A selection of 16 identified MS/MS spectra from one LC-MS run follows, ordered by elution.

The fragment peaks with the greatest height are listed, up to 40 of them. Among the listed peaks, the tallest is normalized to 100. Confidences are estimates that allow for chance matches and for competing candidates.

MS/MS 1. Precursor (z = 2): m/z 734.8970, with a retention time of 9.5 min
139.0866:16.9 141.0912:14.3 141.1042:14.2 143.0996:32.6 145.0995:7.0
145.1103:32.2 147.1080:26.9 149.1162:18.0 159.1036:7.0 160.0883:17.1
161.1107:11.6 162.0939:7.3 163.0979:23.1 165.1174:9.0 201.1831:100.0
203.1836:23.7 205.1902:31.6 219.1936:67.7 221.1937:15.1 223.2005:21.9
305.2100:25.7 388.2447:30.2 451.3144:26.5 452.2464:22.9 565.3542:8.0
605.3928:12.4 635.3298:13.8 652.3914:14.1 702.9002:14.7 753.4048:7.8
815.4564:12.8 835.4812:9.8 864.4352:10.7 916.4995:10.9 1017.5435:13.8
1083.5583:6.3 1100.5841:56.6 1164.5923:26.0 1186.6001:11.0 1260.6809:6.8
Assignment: [iTRAQ8plex]-M[Oxidation]TTYSNK[iTRAQ8plex], probability 0.90
Calculated monoisotopic mass: 1467.7853 Da
Neutral mass: 1467.779 Da
Marked peaks:
y(1): 451.3144
intact tag: 305.2100
b(1): 452.2464
precursor-CH4SO^2+: 702.9002
y(3): 652.3914
y(6): 1017.5435
y(4): 815.4564
y(5): 916.4995
y(2): 565.3542
b(4)-CH4SO: 753.4048

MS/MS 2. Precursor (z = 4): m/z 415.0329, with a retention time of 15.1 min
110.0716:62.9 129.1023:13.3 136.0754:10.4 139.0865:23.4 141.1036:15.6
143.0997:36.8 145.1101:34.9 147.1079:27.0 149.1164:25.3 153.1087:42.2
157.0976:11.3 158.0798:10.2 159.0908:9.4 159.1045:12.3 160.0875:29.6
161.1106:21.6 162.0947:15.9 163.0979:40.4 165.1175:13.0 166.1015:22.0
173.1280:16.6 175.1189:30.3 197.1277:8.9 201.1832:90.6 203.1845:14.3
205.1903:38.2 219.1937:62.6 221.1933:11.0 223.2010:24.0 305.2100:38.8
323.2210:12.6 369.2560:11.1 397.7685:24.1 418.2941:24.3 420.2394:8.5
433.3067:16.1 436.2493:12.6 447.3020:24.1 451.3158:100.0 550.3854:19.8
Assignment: [iTRAQ8plex]-K[iTRAQ8plex]GVITVK[iTRAQ8plex], probability 0.98
Calculated monoisotopic mass: 1656.1066 Da
Neutral mass: 1656.102 Da
Marked peaks:
y(1): 451.3158
intact tag: 305.2100
b(2)^2+: 397.7685
b(3)^2+: 447.3020
y(2): 550.3854
y(1)-H2O: 433.3067
b(1)^2+: 369.2560

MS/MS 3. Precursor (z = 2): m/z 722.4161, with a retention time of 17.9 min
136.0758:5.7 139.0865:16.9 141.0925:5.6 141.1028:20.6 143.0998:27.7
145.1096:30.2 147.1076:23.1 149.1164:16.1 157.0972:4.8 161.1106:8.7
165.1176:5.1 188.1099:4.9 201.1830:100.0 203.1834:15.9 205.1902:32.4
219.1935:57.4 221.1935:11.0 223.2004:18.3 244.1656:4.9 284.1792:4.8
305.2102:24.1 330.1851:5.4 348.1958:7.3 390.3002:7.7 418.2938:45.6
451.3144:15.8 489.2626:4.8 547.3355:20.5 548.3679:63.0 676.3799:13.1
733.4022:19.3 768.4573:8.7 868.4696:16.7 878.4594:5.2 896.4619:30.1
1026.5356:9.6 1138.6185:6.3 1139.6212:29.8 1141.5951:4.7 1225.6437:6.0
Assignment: [iTRAQ8plex]-LEEGYPK[iTRAQ8plex], probability 0.99
Calculated monoisotopic mass: 1442.8231 Da
Neutral mass: 1442.818 Da
Marked peaks:
y(2): 548.3679
b(1): 418.2938
b(5): 896.4619
intact tag: 305.2102
b(2): 547.3355
b(4): 733.4022
a(5): 868.4696
y(1): 451.3144
b(3): 676.3799
y(6): 1026.5356
y(4): 768.4573
a(1): 390.3002
Y immonium: 136.0758
b(5)-H2O: 878.4594

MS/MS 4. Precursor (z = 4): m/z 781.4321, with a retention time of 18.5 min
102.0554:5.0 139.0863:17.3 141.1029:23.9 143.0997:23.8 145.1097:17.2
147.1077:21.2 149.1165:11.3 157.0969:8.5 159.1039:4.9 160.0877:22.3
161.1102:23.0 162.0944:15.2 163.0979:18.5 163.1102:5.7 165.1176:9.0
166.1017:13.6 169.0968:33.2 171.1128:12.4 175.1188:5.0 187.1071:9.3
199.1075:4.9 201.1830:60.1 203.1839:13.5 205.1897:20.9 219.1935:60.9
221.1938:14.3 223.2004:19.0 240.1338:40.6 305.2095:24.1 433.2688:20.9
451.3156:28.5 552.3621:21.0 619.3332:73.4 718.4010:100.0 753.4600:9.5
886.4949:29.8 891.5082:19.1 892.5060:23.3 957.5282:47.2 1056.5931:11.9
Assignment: [iTRAQ8plex]-QADVPAAVSPTAEK[iTRAQ8plex]EEPNQTK[iTRAQ8plex], probability 0.90
Calculated monoisotopic mass: 3121.7023 Da
Neutral mass: 3121.699 Da
Marked peaks:
b(4): 718.4010
b(3): 619.3332
b(7): 957.5282
int. PAA: 240.1338
b(6): 886.4949
y(1): 451.3156
intact tag: 305.2095
y(2): 552.3621
b(1): 433.2688
y(5): 891.5082
b(8): 1056.5931
E immonium: 102.0554

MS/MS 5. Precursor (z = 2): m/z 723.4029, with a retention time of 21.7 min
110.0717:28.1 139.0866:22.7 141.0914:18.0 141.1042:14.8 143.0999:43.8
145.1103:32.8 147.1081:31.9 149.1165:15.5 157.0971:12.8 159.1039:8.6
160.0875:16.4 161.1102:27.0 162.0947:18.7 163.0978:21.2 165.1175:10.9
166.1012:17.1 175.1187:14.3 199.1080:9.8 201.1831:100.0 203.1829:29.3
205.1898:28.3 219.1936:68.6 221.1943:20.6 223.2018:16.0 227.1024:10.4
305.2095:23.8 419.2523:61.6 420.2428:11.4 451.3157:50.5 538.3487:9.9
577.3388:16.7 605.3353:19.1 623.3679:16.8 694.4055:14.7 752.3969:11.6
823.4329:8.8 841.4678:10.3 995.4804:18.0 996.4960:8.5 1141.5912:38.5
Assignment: [iTRAQ8plex]-NWFAGDK[iTRAQ8plex], probability 0.99
Calculated monoisotopic mass: 1444.7924 Da
Neutral mass: 1444.791 Da
Marked peaks:
b(1): 419.2523
y(1): 451.3157
intact tag: 305.2095
b(2): 605.3353
b(6): 995.4804
y(3): 623.3679
a(2): 577.3388
y(4): 694.4055
b(3): 752.3969
y(5): 841.4678
b(4): 823.4329

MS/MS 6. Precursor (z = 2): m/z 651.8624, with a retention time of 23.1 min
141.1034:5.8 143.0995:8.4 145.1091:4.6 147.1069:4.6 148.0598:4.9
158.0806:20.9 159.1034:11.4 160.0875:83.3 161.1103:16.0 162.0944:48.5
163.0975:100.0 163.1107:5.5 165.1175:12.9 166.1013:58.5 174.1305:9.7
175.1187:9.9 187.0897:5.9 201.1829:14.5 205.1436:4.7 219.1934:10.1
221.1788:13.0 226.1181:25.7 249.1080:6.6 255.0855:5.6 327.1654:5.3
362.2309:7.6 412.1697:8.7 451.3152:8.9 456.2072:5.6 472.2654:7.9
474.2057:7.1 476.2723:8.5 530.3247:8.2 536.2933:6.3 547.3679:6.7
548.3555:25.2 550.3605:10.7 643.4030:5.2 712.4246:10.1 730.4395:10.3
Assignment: [iTRAQ8plex]-GPAISVPQTE, probability 0.90
Calculated monoisotopic mass: 1301.7134 Da
Neutral mass: 1301.710 Da
Marked peaks:
b(5): 730.4395
b(5)-H2O: 712.4246
b(3): 530.3247
b(1): 362.2309
y(2): 249.1080
y(4)-H2O: 456.2072
b(4): 643.4030
y(1): 148.0598

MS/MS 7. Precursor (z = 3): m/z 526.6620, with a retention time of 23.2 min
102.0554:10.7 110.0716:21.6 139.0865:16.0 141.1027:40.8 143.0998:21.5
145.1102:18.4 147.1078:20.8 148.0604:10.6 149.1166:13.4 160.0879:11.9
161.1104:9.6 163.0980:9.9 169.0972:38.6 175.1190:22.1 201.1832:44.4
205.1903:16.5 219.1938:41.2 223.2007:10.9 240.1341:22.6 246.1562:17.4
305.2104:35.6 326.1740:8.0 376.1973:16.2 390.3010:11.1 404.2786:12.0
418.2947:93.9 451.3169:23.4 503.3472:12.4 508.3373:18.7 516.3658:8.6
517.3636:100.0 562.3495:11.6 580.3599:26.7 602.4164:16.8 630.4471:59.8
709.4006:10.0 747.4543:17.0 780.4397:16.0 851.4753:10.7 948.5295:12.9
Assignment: [iTRAQ8plex]-IVLPAAEK[iTRAQ8plex]E, probability 0.99
Calculated monoisotopic mass: 1576.9650 Da
Neutral mass: 1576.964 Da
Marked peaks:
b(2): 517.3636
b(1): 418.2947
b(3): 630.4471
intact tag: 305.2104
y(2): 580.3599
int. PAA: 240.1341
y(4): 780.4397
y(6): 948.5295
y(2)-H2O: 562.3495
a(1): 390.3010
E immonium: 102.0554
y(5): 851.4753
y(1): 148.0604
y(3): 709.4006

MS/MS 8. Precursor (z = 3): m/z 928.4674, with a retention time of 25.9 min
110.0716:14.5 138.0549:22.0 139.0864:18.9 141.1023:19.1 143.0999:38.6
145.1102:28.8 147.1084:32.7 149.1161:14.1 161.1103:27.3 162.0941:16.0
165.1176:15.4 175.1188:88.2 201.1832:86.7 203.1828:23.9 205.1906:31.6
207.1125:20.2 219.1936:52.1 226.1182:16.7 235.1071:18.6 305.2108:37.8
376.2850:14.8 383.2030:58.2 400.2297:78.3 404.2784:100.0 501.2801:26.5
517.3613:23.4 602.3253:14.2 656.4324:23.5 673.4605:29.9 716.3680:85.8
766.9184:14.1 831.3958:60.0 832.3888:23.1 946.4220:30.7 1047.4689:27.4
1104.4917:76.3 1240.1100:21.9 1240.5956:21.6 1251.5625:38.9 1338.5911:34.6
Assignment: [iTRAQ8plex]-VLRPPGGETSFSFGTDDNTTPQR, probability 0.99
Calculated monoisotopic mass: 2782.3829 Da
Neutral mass: 2782.380 Da
Marked peaks:
b(1): 404.2784
y(1): 175.1188
y(6): 716.3680
y(3): 400.2297
y(10): 1104.4917
y(7): 831.3958
y(3)-NH3: 383.2030
y(11): 1251.5625
intact tag: 305.2108
y(12): 1338.5911
y(8): 946.4220
b(3): 673.4605
y(9): 1047.4689
y(4): 501.2801
b(2): 517.3613
int. SF-CO: 207.1125
int. SF: 235.1071
int. PQ: 226.1182
a(1): 376.2850
y(5): 602.3253
b(12)^2+: 766.9184

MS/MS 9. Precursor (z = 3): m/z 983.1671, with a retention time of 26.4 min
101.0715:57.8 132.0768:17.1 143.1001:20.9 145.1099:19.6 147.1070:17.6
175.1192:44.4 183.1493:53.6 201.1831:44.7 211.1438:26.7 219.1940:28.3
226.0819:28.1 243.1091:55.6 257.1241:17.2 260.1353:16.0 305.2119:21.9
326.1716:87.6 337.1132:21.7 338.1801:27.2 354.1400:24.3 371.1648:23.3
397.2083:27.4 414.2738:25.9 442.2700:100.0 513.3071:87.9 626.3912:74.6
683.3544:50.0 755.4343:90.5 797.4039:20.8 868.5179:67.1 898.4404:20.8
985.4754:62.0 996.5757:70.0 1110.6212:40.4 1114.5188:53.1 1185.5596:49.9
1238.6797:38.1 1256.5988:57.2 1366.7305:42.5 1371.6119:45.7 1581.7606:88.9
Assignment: [iTRAQ8plex]-HAIELQNQQPLDAAESTNTMLYR, probability 0.99
Calculated monoisotopic mass: 2946.4812 Da
Neutral mass: 2946.479 Da
Marked peaks:
b(1): 442.2700
b(4): 755.4343
y(14): 1581.7606
b(2): 513.3071
int. PLD: 326.1716
b(3): 626.3912
b(6): 996.5757
b(5): 868.5179
y(8): 985.4754
Q immonium: 101.0715
y(11): 1256.5988
int. QN: 243.1091
int. PL-CO: 183.1493
y(9): 1114.5188
y(5): 683.3544
y(10): 1185.5596
y(12): 1371.6119
y(1): 175.1192
b(9): 1366.7305
b(7): 1110.6212
b(8): 1238.6797
int. PLDA: 397.2083
y(2): 338.1801
int. PL: 211.1438
a(1): 414.2738
int. QNQ: 371.1648
intact tag: 305.2119
y(6): 797.4039
y(7): 898.4404
int. QQ: 257.1241

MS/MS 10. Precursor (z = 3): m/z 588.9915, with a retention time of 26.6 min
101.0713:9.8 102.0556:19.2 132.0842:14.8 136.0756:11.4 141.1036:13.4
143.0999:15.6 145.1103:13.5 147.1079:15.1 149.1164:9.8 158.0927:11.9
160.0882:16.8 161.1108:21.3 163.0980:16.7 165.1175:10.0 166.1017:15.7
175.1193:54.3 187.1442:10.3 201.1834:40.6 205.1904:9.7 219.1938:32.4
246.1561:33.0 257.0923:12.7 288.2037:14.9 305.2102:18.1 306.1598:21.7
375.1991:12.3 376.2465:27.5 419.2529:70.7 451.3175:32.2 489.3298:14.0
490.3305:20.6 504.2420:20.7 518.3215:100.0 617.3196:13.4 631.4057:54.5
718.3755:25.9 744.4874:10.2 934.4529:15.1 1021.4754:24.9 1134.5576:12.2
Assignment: [iTRAQ8plex]-NVLLSSETLEEAR, probability 0.99
Calculated monoisotopic mass: 1763.9572 Da
Neutral mass: 1763.953 Da
Marked peaks:
b(2): 518.3215
b(1): 419.2529
b(3): 631.4057
y(1): 175.1193
y(2): 246.1561
y(6): 718.3755
y(9): 1021.4754
y(4): 504.2420
a(2): 490.3305
E immonium: 102.0556
intact tag: 305.2102
y(8): 934.4529
y(5): 617.3196
y(3): 375.1991
y(10): 1134.5576
y(1)-NH3: 158.0927
b(4): 744.4874

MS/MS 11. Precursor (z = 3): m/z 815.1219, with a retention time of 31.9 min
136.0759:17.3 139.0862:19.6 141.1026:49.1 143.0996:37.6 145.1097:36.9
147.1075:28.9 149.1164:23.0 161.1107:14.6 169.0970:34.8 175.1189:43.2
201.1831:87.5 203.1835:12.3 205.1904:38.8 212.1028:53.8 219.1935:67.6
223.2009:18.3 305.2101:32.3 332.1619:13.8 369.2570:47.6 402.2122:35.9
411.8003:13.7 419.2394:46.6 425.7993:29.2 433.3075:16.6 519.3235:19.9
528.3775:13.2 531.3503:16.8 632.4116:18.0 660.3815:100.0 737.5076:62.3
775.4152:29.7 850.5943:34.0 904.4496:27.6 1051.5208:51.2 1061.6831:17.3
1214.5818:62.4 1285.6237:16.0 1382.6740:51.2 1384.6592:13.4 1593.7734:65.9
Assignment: [iTRAQ8plex]-K[iTRAQ8plex]IPNPAYFEDLQPFR, probability 0.99
Calculated monoisotopic mass: 2442.3521 Da
Neutral mass: 2442.344 Da
Marked peaks:
y(5): 660.3815
y(13): 1593.7734
y(9): 1214.5818
b(1): 737.5076
int. PN: 212.1028
y(8): 1051.5208
y(11): 1382.6740
int. PA-CO: 141.1026
b(1)^2+: 369.2570
y(3): 419.2394
y(1): 175.1189
y(3)-NH3: 402.2122
int. PA: 169.0970
b(2): 850.5943
intact tag: 305.2101
y(6): 775.4152
b(2)^2+: 425.7993
y(7): 904.4496
Y immonium: 136.0759
b(4): 1061.6831
b(4)^2+: 531.3503
y(10): 1285.6237
int. PAY: 332.1619

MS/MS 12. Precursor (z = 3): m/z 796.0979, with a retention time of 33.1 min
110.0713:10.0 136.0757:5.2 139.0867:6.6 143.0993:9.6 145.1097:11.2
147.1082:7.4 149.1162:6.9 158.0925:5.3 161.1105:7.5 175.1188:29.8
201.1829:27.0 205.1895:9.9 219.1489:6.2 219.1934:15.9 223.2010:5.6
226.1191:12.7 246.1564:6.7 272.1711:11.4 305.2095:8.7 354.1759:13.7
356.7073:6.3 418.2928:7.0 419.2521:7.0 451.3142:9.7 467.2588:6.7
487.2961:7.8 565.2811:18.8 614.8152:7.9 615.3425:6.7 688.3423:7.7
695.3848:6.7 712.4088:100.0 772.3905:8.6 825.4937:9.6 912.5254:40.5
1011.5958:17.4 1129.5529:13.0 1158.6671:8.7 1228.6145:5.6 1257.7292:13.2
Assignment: [iTRAQ8plex]-NYRFEDVFVSIPQQIAR, probability 0.99
Calculated monoisotopic mass: 2385.2748 Da
Neutral mass: 2385.272 Da
Marked peaks:
y(6): 712.4088
y(8): 912.5254
y(1): 175.1188
b(6)^2+: 565.2811
y(9): 1011.5958
int. PQQ: 354.1759
y(11): 1257.7292
b(6): 1129.5529
int. PQ: 226.1191
y(7): 825.4937
y(10): 1158.6671
intact tag: 305.2095
b(10)-H2O^2+: 772.3905
b(7)^2+: 614.8152
y(4): 487.2961
b(8)^2+: 688.3423
b(1): 419.2521
y(6)-NH3: 695.3848
y(2): 246.1564
int. IPQQ: 467.2588
y(6)^2+: 356.7073
b(7): 1228.6145
y(1)-NH3: 158.0925
Y immonium: 136.0757

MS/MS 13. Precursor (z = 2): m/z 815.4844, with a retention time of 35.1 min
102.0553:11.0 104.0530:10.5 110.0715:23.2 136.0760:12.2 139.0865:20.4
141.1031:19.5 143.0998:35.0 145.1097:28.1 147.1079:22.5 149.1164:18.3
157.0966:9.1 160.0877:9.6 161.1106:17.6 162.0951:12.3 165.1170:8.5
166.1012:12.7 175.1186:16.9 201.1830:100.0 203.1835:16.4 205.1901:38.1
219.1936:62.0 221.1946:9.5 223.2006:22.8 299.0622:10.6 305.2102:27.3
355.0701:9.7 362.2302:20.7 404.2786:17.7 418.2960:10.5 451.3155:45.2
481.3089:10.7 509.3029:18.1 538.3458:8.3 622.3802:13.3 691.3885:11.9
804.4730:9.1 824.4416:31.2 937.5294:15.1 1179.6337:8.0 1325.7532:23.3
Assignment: [iTRAQ8plex]-GFLSDLLEK[iTRAQ8plex], probability 0.99
Calculated monoisotopic mass: 1628.9599 Da
Neutral mass: 1628.954 Da
Marked peaks:
y(1): 451.3155
b(5): 824.4416
intact tag: 305.2102
b(1): 362.2302
b(2): 509.3029
b(6): 937.5294
b(3): 622.3802
E immonium: 102.0553
a(2): 481.3089
b(8): 1179.6337

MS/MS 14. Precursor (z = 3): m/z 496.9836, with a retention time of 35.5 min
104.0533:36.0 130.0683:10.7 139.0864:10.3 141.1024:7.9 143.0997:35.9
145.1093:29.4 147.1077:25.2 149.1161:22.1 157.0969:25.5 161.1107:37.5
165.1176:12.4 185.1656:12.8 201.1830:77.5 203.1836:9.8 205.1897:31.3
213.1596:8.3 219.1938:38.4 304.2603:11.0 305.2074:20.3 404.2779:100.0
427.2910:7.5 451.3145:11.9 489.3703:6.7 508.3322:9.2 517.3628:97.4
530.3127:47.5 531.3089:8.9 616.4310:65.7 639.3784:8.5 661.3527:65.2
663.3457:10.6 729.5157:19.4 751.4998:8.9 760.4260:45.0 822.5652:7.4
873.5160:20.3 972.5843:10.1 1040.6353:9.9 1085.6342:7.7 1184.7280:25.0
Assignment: [iTRAQ8plex]-VLVIRGMLQR, probability 0.90
Calculated monoisotopic mass: 1487.9277 Da
Neutral mass: 1487.929 Da
Marked peaks:
b(1): 404.2779
b(2): 517.3628
b(3): 616.4310
y(6): 760.4260
M immonium: 104.0533
y(7): 873.5160
b(4): 729.5157
y(8): 972.5843
a(2): 489.3703

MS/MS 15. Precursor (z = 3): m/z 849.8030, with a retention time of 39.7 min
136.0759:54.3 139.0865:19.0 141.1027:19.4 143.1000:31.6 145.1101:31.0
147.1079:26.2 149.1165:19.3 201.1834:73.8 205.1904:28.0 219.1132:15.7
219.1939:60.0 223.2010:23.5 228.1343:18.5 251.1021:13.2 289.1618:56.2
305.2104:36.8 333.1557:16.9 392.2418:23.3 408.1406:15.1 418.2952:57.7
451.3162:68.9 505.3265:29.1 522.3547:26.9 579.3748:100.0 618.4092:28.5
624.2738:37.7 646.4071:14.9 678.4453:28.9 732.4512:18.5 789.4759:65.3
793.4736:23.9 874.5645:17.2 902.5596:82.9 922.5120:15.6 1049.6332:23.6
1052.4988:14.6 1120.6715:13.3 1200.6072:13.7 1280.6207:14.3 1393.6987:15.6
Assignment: [iTRAQ8plex]-SIINGIFANLDYEDVGAK[iTRAQ8plex], probability 0.99
Calculated monoisotopic mass: 2546.3842 Da
Neutral mass: 2546.387 Da
Marked peaks:
y(3): 579.3748
b(6): 902.5596
y(1): 451.3162
b(5): 789.4759
Y immonium: 136.0759
intact tag: 305.2104
b(2): 505.3265
y(4): 678.4453
b(3): 618.4092
y(2): 522.3547
y(5): 793.4736
b(7): 1049.6332
b(1): 392.2418
b(4): 732.4512
int. IN: 228.1343
a(6): 874.5645
int. FAN: 333.1557
int. FA: 219.1132
y(6): 922.5120
int. DYE: 408.1406
y(8): 1200.6072
b(8): 1120.6715

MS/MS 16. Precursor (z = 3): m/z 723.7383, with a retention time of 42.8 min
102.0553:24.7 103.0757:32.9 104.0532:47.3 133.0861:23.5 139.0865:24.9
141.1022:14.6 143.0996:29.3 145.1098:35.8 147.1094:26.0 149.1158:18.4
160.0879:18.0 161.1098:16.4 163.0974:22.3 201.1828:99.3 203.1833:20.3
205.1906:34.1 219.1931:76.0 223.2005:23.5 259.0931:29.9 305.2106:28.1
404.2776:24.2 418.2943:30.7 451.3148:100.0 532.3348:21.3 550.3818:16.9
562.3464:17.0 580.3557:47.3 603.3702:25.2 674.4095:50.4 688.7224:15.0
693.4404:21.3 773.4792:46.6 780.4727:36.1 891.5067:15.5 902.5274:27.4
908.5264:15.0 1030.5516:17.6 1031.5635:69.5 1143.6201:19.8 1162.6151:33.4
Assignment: [iTRAQ8plex]-VQAAVEEMVQSLEK[iTRAQ8plex], probability 0.99
Calculated monoisotopic mass: 2168.1972 Da
Neutral mass: 2168.193 Da
Marked peaks:
y(1): 451.3148
b(7): 1031.5635
b(4): 674.4095
M immonium: 104.0532
y(2): 580.3557
b(5): 773.4792
y(4): 780.4727
b(8): 1162.6151
int. EE: 259.0931
intact tag: 305.2106
b(6): 902.5274
b(3): 603.3702
E immonium: 102.0553
b(1): 404.2776
b(2): 532.3348
y(3): 693.4404
y(2)-H2O: 562.3464
y(5)-NH3: 891.5067
y(5): 908.5264

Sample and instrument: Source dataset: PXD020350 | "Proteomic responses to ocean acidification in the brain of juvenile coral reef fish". Origin (species): Acanthochromis polyacanthus. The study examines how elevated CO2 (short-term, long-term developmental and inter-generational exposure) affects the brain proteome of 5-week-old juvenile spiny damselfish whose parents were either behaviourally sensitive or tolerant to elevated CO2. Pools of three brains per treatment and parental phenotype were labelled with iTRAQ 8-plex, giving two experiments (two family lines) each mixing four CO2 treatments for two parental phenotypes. The sample: material: whole brain; time: juvenile, 5 weeks old; extract: protein, tryptic peptides, SCX fractionated; mixed channels: control and elevated CO2 (short-term, long-term, inter-generational) for sensitive and tolerant parental phenotypes. Protein cleavage by trypsin. The mass spectrometer used for acquisition was Q Exactive HF.